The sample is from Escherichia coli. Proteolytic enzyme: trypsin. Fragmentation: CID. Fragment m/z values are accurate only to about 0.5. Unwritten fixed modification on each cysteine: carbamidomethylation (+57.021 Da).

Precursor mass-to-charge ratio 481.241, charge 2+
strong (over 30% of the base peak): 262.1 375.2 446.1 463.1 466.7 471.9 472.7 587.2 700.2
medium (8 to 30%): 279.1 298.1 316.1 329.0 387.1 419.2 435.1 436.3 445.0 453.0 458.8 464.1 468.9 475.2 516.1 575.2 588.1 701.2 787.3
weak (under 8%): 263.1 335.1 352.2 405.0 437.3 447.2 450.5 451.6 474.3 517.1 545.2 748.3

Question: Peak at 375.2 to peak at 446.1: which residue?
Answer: Gap 70.9: alanine (A), residue mass 71.0.

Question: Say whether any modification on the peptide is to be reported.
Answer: Yes. Modification(s): cyclisation to pyroglutamate on the N-terminus.

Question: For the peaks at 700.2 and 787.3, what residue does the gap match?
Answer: gap=87.1; residue=serine (S); residue mass=87.0

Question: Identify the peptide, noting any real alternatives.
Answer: [-17.0265]-QFQEALSR
Confidence: confident, 99%

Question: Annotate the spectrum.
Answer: 262.1 is y2, 375.2 is y3, 446.1 is y4, 575.2 is y5, 352.2 is y6++, 387.1 is b3, 516.1 is b4, 587.2 is b5, 700.2 is b6, 787.3 is b7, 471.9 is parent-H2O++, 447.2 is y4 isotope, 517.1 is b4 isotope, 588.1 is b5 isotope, 701.2 is b6 isotope

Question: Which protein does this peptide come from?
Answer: Maltodextrin phosphorylase (malP, P00490), residues 10 to 17.

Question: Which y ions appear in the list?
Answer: y2, y3, y4, y5 and y6.

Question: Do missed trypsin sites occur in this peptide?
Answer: No site was missed.